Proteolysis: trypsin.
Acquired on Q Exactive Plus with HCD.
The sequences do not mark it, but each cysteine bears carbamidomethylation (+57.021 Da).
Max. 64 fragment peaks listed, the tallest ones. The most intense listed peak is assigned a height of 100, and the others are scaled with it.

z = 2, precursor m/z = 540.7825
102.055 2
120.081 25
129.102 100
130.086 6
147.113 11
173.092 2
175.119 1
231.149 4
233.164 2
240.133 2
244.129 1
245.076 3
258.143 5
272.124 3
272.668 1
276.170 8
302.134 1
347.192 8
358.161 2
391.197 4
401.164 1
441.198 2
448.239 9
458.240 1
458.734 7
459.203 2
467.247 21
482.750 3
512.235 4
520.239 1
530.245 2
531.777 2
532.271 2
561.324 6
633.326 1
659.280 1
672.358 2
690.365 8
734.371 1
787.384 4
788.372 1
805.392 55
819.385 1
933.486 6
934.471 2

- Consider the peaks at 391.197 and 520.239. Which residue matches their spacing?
  Here the gap is 129.042, a match for glutamate (E) with its residue mass of 129.043.

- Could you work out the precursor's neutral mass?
  That works out to 1079.550 Da: (m/z − 1.00728) × 2.

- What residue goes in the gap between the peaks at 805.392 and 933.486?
  A residue mass of 128.095, that of lysine (K), matches the observed gap of 128.094.

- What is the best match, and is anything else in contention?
  FKDELTAEK, probability 0.99

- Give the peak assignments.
  147.113 -> y1 +K, 347.192 -> y3 +AE, 448.239 -> y4 +T, 561.324 -> y5 +L, 690.365 -> y6 +E, 805.392 -> y7 +D, 933.486 -> y8 +K, 467.247 -> y8^2, 276.170 -> b2 +FK, 391.197 -> b3 +D, 520.239 -> b4 +E, 633.326 -> b5 +L, 734.371 -> b6 +T, 129.102 -> y1-H2O, 130.086 -> y1-NH3, 258.143 -> y2-H2O, 672.358 -> y6-H2O, 458.240 -> y8-H2O^2, 458.734 -> y8-NH3^2, 531.777 -> parent-H2O^2, 532.271 -> parent-NH3^2, 173.092 -> int TA, 244.129 -> int KD, 245.076 -> int DE, 302.134 -> int TAE, 358.161 -> int DEL, 102.055 -> E immonium, 120.081 -> F immonium

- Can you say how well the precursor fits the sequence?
  Since the calculated m/z is 540.7822, the error works out to +0.5 ppm.

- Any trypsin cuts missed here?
  1 left uncut: after K2.

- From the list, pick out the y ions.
  y1, y3, y4, y5, y6, y7 and y8.